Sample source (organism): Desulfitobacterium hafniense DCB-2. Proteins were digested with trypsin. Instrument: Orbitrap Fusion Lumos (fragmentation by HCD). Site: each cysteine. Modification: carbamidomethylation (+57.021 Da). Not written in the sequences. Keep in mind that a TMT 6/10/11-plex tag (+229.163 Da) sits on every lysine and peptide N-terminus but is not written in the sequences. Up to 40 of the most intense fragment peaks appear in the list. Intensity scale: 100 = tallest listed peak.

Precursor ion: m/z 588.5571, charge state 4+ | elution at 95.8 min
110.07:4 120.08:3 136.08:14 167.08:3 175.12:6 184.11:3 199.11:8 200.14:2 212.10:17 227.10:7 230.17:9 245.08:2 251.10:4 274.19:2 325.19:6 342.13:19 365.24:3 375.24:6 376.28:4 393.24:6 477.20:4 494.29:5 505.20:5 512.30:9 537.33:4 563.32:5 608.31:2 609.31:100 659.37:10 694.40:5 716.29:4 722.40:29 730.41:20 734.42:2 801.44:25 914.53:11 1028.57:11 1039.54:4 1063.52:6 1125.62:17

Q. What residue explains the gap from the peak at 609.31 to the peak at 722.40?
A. Measured gap 113.09 versus residue mass 113.08: a match to leucine or isoleucine (L/I).

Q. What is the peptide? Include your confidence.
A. YTDLPEDYPNLAAFHTVR
Probability correct: 0.99

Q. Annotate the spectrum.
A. y1 +R = 175.12 | y2 +V = 274.19 | y3 +T = 375.24 | y4 +H = 512.30 | y5 +F = 659.37 | y6 +A = 730.41 | y7 +A = 801.44 | y8 +L = 914.53 | y9 +N = 1028.57 | y10 +P = 1125.62 | y10 2+ = 563.32 | b1 +Y = 393.24 | b2 +T = 494.29 | b3 +D = 609.31 | b4 +L = 722.40 | b7 +PED = 1063.52 | a1 = 365.24 | a4 = 694.40 | int PN-CO = 184.11 | int PE-CO = 199.11 | int PN = 212.10 | int PE = 227.10 | int ED = 245.08 | int PNL = 325.19 | int PED = 342.13 | int PEDY = 505.20 | int PEDYPN = 716.29 | H immonium = 110.07 | F immonium = 120.08 | Y immonium = 136.08 | tag ion = 230.17

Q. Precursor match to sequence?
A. Against the calculated m/z of 588.5522, the error is +8.3 ppm.

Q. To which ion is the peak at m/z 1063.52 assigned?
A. The ion b7 gives the peak at m/z 1063.52; it corresponds to the first 7 residues (YTDLPED), charge 1+.